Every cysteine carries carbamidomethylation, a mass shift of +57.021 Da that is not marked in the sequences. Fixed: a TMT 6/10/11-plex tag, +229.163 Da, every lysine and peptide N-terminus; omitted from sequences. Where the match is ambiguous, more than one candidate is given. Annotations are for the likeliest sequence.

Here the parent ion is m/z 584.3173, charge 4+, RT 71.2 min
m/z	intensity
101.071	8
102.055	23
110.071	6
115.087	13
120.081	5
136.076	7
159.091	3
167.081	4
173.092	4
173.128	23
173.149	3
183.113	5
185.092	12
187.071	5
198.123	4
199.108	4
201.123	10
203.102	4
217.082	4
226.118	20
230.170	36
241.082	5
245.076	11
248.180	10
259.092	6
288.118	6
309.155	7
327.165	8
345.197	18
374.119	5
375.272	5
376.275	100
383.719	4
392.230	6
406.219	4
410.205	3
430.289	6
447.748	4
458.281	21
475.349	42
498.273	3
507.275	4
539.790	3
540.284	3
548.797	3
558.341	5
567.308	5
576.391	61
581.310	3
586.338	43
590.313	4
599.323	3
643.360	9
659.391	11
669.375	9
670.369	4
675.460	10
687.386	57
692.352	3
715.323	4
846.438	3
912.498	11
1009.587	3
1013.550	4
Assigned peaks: [(376.275, "y1"), (576.391, "y3"), (687.386, "b4"), (586.338, "b3"), (475.349, "y2"), (230.170, "cleaved tag"), (102.055, "immonium E"), (173.128, "int VT-CO"), (458.281, "b2"), (226.118, "int PQ"), (345.197, "b1"), (185.092, "int TT-H2O"), (912.498, "b6"), (659.391, "a4"), (245.076, "int DE"), (675.460, "y4"), (201.123, "int VT"), (669.375, "b4-H2O"), (327.165, "int QTP"), (101.071, "immonium Q"), (309.155, "int QTP-H2O"), (259.092, "int EE"), (430.289, "a2"), (288.118, "int TAD"), (183.113, "int VT-H2O"), (241.082, "int EE-H2O"), (187.071, "int AD"), (374.119, "int DEE"), (558.341, "a3"), (1013.550, "b7"), (198.123, "int PQ-CO"), (173.092, "int TA"), (203.102, "int TT"), (217.082, "int DE-CO"), (199.108, "int TP")]
Best hit: DLQTPQTTTADEEVTVK - firm
Modified residues: only the fixed ones
Molecular formula: C94[13C]8H170N22[15N]2O37
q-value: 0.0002
Residues the ladder does not order: P5-Q6, T8-E13

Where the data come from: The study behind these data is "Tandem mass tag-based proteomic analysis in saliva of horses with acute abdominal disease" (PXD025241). Organism: Equus caballus. Saliva collected by Salivette; acetone precipitation, DTT reduction, iodoacetamide alkylation, trypsin digestion, TMT 6-plex labelling with pooled internal standard; nano-LC (UltiMate 3000 RSLCnano) with Q Exactive Plus MS/MS. For digestion, trypsin was used. The instrument in this experiment was Q Exactive Plus.